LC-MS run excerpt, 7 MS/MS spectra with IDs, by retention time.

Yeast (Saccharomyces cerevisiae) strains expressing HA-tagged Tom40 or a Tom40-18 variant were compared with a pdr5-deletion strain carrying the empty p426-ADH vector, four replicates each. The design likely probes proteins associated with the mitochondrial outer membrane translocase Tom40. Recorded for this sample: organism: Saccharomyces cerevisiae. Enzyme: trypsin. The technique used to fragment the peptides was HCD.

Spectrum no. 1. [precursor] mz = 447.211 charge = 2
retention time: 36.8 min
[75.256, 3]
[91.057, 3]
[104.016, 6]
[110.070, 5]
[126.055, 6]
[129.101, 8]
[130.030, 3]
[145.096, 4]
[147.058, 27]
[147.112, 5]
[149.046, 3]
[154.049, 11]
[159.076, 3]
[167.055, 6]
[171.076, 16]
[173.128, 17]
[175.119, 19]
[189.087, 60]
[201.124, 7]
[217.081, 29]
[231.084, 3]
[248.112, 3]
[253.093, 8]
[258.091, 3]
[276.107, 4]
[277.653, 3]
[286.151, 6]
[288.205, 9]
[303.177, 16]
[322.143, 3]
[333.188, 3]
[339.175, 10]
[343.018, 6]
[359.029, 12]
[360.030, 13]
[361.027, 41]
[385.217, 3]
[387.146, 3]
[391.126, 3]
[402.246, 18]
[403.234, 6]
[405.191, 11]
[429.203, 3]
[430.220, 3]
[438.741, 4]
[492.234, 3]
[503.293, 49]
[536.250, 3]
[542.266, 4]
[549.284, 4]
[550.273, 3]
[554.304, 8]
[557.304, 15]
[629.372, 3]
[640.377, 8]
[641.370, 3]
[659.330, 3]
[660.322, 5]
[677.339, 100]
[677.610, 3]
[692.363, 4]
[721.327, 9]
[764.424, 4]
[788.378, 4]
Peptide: SEC[+71.0371]TVQR (confidence 0.90)
Precursor neutral mass: 892.407 Da
Annotation:
[75.256, 3] n/a
[91.057, 3] n/a
[104.016, 6] n/a
[110.070, 5] n/a
[126.055, 6] n/a
[129.101, 8] n/a
[130.030, 3] n/a
[145.096, 4] n/a
[147.058, 27] n/a
[147.112, 5] n/a
[149.046, 3] n/a
[154.049, 11] n/a
[159.076, 3] n/a
[167.055, 6] n/a
[171.076, 16] n/a
[173.128, 17] TV-CO internal
[175.119, 19] y1
[189.087, 60] a2
[201.124, 7] TV internal
[217.081, 29] b2
[231.084, 3] n/a
[248.112, 3] n/a
[253.093, 8] n/a
[258.091, 3] n/a
[276.107, 4] n/a
[277.653, 3] n/a
[286.151, 6] y2-NH3
[288.205, 9] n/a
[303.177, 16] y2
[322.143, 3] n/a
[333.188, 3] n/a
[339.175, 10] y5 2+
[343.018, 6] n/a
[359.029, 12] n/a
[360.030, 13] n/a
[361.027, 41] n/a
[385.217, 3] y3-NH3
[387.146, 3] n/a
[391.126, 3] b3
[402.246, 18] y3
[403.234, 6] n/a
[405.191, 11] n/a
[429.203, 3] n/a
[430.220, 3] n/a
[438.741, 4] n/a
[492.234, 3] n/a
[503.293, 49] y4
[536.250, 3] n/a
[542.266, 4] n/a
[549.284, 4] n/a
[550.273, 3] n/a
[554.304, 8] n/a
[557.304, 15] n/a
[629.372, 3] n/a
[640.377, 8] n/a
[641.370, 3] n/a
[659.330, 3] y5-H2O
[660.322, 5] n/a
[677.339, 100] y5
[677.610, 3] n/a
[692.363, 4] n/a
[721.327, 9] n/a
[764.424, 4] n/a
[788.378, 4] y6-H2O

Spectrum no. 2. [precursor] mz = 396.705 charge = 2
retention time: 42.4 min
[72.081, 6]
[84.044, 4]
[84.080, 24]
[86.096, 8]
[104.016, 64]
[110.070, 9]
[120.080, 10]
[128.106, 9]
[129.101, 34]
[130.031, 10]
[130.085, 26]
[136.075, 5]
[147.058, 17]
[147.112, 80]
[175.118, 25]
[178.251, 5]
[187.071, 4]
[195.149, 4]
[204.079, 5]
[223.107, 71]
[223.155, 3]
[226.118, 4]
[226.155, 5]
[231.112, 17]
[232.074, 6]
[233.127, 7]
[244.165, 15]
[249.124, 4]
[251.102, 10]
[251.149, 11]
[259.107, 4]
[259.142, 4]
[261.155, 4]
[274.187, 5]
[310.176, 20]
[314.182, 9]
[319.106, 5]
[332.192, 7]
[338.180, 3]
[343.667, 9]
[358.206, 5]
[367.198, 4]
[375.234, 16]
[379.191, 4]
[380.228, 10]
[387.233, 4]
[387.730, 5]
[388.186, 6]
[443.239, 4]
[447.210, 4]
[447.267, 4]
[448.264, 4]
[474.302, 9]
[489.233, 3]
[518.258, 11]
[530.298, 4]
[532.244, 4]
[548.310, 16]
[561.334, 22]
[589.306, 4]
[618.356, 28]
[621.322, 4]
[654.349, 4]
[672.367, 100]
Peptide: C[+71.0371]GSVTVR (confidence 0.90)
Precursor neutral mass: 791.395 Da
Annotation:
[72.081, 6] Imm-V
[84.044, 4] n/a
[84.080, 24] n/a
[86.096, 8] n/a
[104.016, 64] n/a
[110.070, 9] n/a
[120.080, 10] n/a
[128.106, 9] n/a
[129.101, 34] n/a
[130.031, 10] n/a
[130.085, 26] n/a
[136.075, 5] n/a
[147.058, 17] a1
[147.112, 80] n/a
[175.118, 25] y1
[178.251, 5] n/a
[187.071, 4] n/a
[195.149, 4] n/a
[204.079, 5] a2
[223.107, 71] n/a
[223.155, 3] n/a
[226.118, 4] n/a
[226.155, 5] n/a
[231.112, 17] n/a
[232.074, 6] b2
[233.127, 7] n/a
[244.165, 15] n/a
[249.124, 4] n/a
[251.102, 10] n/a
[251.149, 11] n/a
[259.107, 4] n/a
[259.142, 4] n/a
[261.155, 4] n/a
[274.187, 5] y2
[310.176, 20] n/a
[314.182, 9] n/a
[319.106, 5] b3
[332.192, 7] n/a
[338.180, 3] n/a
[343.667, 9] n/a
[358.206, 5] y3-NH3
[367.198, 4] n/a
[375.234, 16] y3
[379.191, 4] n/a
[380.228, 10] n/a
[387.233, 4] n/a
[387.730, 5] n/a
[388.186, 6] precursor-NH3 2+
[443.239, 4] n/a
[447.210, 4] n/a
[447.267, 4] n/a
[448.264, 4] n/a
[474.302, 9] y4
[489.233, 3] n/a
[518.258, 11] n/a
[530.298, 4] n/a
[532.244, 4] n/a
[548.310, 16] n/a
[561.334, 22] y5
[589.306, 4] n/a
[618.356, 28] y6
[621.322, 4] n/a
[654.349, 4] n/a
[672.367, 100] n/a

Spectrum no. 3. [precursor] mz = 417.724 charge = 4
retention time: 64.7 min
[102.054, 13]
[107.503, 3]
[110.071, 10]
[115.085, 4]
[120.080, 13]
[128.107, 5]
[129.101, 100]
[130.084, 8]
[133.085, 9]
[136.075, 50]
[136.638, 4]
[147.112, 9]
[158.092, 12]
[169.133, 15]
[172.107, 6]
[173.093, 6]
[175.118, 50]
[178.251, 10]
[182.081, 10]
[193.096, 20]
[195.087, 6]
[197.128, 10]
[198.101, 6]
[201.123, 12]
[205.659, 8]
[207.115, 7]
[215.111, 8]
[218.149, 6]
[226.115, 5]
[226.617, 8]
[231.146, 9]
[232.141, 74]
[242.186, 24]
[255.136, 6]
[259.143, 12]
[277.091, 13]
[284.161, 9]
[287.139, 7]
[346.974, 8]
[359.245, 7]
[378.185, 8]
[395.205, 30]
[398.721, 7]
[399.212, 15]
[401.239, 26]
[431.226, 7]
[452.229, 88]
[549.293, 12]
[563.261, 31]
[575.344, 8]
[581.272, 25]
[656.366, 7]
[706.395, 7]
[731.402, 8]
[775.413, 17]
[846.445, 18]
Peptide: LKPVSFKDTAEGYGR (confidence 0.90)
Modifications: none
Calculated mass: 1666.8679 Da
Precursor neutral mass: 1666.867 Da
Annotation:
[102.054, 13] Imm-E
[107.503, 3] n/a
[110.071, 10] n/a
[115.085, 4] n/a
[120.080, 13] Imm-F
[128.107, 5] n/a
[129.101, 100] n/a
[130.084, 8] n/a
[133.085, 9] n/a
[136.075, 50] Imm-Y
[136.638, 4] n/a
[147.112, 9] n/a
[158.092, 12] y1-NH3
[169.133, 15] PV-CO internal
[172.107, 6] n/a
[173.093, 6] TA internal
[175.118, 50] y1
[178.251, 10] n/a
[182.081, 10] n/a
[193.096, 20] n/a
[195.087, 6] n/a
[197.128, 10] PV internal
[198.101, 6] n/a
[201.123, 12] n/a
[205.659, 8] n/a
[207.115, 7] n/a
[215.111, 8] y2-NH3
[218.149, 6] n/a
[226.115, 5] n/a
[226.617, 8] y4 2+
[231.146, 9] n/a
[232.141, 74] y2
[242.186, 24] b2
[255.136, 6] n/a
[259.143, 12] n/a
[277.091, 13] n/a
[284.161, 9] PVS internal
[287.139, 7] n/a
[346.974, 8] n/a
[359.245, 7] n/a
[378.185, 8] n/a
[395.205, 30] y3
[398.721, 7] n/a
[399.212, 15] n/a
[401.239, 26] n/a
[431.226, 7] n/a
[452.229, 88] y4
[549.293, 12] n/a
[563.261, 31] y5-H2O
[575.344, 8] n/a
[581.272, 25] y5
[656.366, 7] n/a
[706.395, 7] n/a
[731.402, 8] n/a
[775.413, 17] n/a
[846.445, 18] n/a

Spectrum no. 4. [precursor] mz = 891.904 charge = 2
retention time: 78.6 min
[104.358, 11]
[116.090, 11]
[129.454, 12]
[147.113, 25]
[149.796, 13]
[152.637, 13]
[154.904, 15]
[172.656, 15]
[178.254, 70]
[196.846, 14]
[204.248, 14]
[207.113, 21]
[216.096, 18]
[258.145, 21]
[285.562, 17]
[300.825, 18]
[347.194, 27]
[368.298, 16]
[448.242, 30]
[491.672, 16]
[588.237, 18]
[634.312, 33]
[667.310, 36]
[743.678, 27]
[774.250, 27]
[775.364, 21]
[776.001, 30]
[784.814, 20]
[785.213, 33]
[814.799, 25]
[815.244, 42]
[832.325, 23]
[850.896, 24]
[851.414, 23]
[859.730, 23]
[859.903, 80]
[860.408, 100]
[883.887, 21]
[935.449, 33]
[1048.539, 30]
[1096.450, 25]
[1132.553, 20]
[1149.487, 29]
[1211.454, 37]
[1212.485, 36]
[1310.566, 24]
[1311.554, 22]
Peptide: SFTDHM(+15.99)LTAEWTAEK (confidence 0.99)
Modifications: oxidation on M6
Calculated mass: 1781.7931 Da
Precursor neutral mass: 1781.793 Da
Annotation:
[104.358, 11] n/a
[116.090, 11] n/a
[129.454, 12] n/a
[147.113, 25] y1
[149.796, 13] n/a
[152.637, 13] n/a
[154.904, 15] n/a
[172.656, 15] n/a
[178.254, 70] n/a
[196.846, 14] n/a
[204.248, 14] n/a
[207.113, 21] a2
[216.096, 18] n/a
[258.145, 21] y2-H2O
[285.562, 17] n/a
[300.825, 18] n/a
[347.194, 27] y3
[368.298, 16] n/a
[448.242, 30] y4
[491.672, 16] n/a
[588.237, 18] b5
[634.312, 33] y5
[667.310, 36] n/a
[743.678, 27] n/a
[774.250, 27] n/a
[775.364, 21] n/a
[776.001, 30] n/a
[784.814, 20] n/a
[785.213, 33] n/a
[814.799, 25] n/a
[815.244, 42] n/a
[832.325, 23] n/a
[850.896, 24] n/a
[851.414, 23] n/a
[859.730, 23] n/a
[859.903, 80] precursor-CH4SO 2+
[860.408, 100] precursor-CH4SO 2+ M+1
[883.887, 21] n/a
[935.449, 33] y8
[1048.539, 30] y9
[1096.450, 25] n/a
[1132.553, 20] n/a
[1149.487, 29] b10
[1211.454, 37] n/a
[1212.485, 36] n/a
[1310.566, 24] n/a
[1311.554, 22] n/a

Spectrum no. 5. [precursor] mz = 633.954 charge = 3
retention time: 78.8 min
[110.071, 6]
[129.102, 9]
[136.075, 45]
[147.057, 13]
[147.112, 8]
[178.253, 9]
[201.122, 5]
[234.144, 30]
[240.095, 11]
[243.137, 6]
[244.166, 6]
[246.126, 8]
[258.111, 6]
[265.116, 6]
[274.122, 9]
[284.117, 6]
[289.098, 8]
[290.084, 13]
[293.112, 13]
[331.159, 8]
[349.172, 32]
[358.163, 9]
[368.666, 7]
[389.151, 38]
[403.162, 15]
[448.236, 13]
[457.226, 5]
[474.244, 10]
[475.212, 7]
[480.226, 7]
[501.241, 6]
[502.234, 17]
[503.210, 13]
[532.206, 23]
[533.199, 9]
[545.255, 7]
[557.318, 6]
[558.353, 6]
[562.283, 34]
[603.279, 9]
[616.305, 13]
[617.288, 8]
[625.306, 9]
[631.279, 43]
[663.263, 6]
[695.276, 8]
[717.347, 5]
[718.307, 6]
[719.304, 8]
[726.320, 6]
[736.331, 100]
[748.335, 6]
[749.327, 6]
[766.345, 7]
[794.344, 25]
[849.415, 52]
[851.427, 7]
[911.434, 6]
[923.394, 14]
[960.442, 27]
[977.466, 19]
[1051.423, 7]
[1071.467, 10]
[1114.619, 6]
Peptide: VC[+71.0371]DIEYEQLC[+71.0371]NVDSK (confidence 0.90)
Precursor neutral mass: 1898.840 Da
Annotation:
[110.071, 6] n/a
[129.102, 9] y1-H2O
[136.075, 45] Imm-Y
[147.057, 13] n/a
[147.112, 8] y1
[178.253, 9] n/a
[201.122, 5] n/a
[234.144, 30] y2
[240.095, 11] n/a
[243.137, 6] n/a
[244.166, 6] n/a
[246.126, 8] a2
[258.111, 6] EQ internal
[265.116, 6] EY-CO internal
[274.122, 9] b2
[284.117, 6] n/a
[289.098, 8] C[+71.0371]N internal
[290.084, 13] n/a
[293.112, 13] EY internal
[331.159, 8] y3-H2O
[349.172, 32] y3
[358.163, 9] DIE internal
[368.666, 7] y6 2+
[389.151, 38] b3
[403.162, 15] C[+71.0371]DI internal
[448.236, 13] y4
[457.226, 5] n/a
[474.244, 10] n/a
[475.212, 7] n/a
[480.226, 7] y8-H2O 2+
[501.241, 6] n/a
[502.234, 17] b4
[503.210, 13] n/a
[532.206, 23] C[+71.0371]DIE internal
[533.199, 9] n/a
[545.255, 7] y5-NH3
[557.318, 6] n/a
[558.353, 6] n/a
[562.283, 34] y5
[603.279, 9] a5
[616.305, 13] n/a
[617.288, 8] n/a
[625.306, 9] n/a
[631.279, 43] b5
[663.263, 6] n/a
[695.276, 8] n/a
[717.347, 5] n/a
[718.307, 6] y6-H2O
[719.304, 8] y6-NH3
[726.320, 6] n/a
[736.331, 100] y6
[748.335, 6] n/a
[749.327, 6] n/a
[766.345, 7] a6
[794.344, 25] b6
[849.415, 52] y7
[851.427, 7] n/a
[911.434, 6] n/a
[923.394, 14] b7
[960.442, 27] y8-NH3
[977.466, 19] y8
[1051.423, 7] b8
[1071.467, 10] n/a
[1114.619, 6] n/a

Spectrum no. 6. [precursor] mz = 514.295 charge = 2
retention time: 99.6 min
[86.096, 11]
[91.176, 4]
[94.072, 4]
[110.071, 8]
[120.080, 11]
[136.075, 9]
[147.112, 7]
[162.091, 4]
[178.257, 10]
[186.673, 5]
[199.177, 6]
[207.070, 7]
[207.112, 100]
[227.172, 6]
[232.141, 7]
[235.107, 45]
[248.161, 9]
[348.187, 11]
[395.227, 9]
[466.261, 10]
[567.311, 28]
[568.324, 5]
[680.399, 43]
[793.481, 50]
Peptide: SFLLTAFTK (confidence 0.99)
Modifications: none
Calculated mass: 1026.5750 Da
Precursor neutral mass: 1026.575 Da
Annotation:
[86.096, 11] Imm-L/I
[91.176, 4] n/a
[94.072, 4] n/a
[110.071, 8] n/a
[120.080, 11] Imm-F
[136.075, 9] n/a
[147.112, 7] y1
[162.091, 4] n/a
[178.257, 10] n/a
[186.673, 5] n/a
[199.177, 6] n/a
[207.070, 7] n/a
[207.112, 100] a2
[227.172, 6] LL internal
[232.141, 7] n/a
[235.107, 45] b2
[248.161, 9] y2
[348.187, 11] b3
[395.227, 9] y3
[466.261, 10] y4
[567.311, 28] y5
[568.324, 5] n/a
[680.399, 43] y6
[793.481, 50] y7

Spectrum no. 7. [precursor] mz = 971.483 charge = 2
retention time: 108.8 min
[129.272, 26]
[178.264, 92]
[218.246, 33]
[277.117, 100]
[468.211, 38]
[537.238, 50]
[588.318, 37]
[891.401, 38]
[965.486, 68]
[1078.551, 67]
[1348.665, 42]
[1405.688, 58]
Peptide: FELFGGNVISELVSC[+71.0371]EK (confidence 0.90)
Precursor neutral mass: 1940.951 Da
Annotation:
[129.272, 26] n/a
[178.264, 92] n/a
[218.246, 33] n/a
[277.117, 100] b2
[468.211, 38] n/a
[537.238, 50] y4
[588.318, 37] n/a
[891.401, 38] n/a
[965.486, 68] n/a
[1078.551, 67] y9
[1348.665, 42] y12
[1405.688, 58] y13